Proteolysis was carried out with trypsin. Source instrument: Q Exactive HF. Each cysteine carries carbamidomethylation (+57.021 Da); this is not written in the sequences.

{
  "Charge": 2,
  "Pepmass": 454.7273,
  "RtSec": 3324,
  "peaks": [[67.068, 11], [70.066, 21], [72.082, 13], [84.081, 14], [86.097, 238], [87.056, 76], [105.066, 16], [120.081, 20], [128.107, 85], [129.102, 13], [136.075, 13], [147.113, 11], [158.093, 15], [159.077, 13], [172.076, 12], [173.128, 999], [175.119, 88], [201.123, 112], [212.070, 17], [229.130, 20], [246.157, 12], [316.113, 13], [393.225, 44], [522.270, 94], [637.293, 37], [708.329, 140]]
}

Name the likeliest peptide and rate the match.
SIADEFAR
Match confidence: 99%
Runners-up: -

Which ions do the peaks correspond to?
immonium L/I 86.10
immonium F 120.08
y1-NH3 158.09
a2 173.13
y1 175.12
b2 201.12
y2-NH3 229.13
y2 246.16
internal ADE 316.11
y3 393.23
y4 522.27
y5 637.29
y6 708.33